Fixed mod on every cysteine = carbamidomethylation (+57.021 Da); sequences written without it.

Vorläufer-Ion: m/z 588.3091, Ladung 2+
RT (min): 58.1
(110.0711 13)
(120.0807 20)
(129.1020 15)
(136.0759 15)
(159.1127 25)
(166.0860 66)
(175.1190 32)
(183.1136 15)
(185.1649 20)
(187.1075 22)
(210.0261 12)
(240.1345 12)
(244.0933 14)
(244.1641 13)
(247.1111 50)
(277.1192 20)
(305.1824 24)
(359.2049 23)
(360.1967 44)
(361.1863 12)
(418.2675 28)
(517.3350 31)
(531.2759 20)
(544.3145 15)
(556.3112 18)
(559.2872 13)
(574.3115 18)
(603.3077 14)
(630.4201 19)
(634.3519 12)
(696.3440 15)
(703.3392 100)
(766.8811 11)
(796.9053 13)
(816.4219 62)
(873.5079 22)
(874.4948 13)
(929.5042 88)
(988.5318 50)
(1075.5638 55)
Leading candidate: VM[Oxidation]LLGSAEPSR - 99%
Elemental formula: C49H86N14O17S
Monoisotopic mass: 1174.6016 Da
Mass error: +1.7 ppm
Intensity explained: 41%
Backbone bonds with an ion: 6 of 10
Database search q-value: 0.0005
Observed mass: 1174.604 Da
Assignments: y1 = 175.1190, b2-CH4SO = 183.1136, b2 = 247.1111, y3 = 359.2049, b3 = 360.1967, prec-CH4SO 2+ = 556.3112, y5 = 559.2872, y7 = 703.3392, y8 = 816.4219, y9 = 929.5042
Apparently also in the isolation window: VSDDQIVLSAK (2+), giving b2 = 187.1075, y3 = 305.1824, y4 = 418.2675, y5 = 517.3350, y6 = 630.4201, y8 = 873.5079, y9 = 988.5318, y10 = 1075.5638

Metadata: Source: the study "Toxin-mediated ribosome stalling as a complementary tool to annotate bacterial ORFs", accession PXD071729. The sample analysed here came from Mycobacterium tuberculosis H37Rv. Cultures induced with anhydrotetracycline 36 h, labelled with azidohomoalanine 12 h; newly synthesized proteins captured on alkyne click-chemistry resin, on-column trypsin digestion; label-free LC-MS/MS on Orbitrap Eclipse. Protease for the digest: trypsin. Spectra were acquired on Orbitrap Eclipse.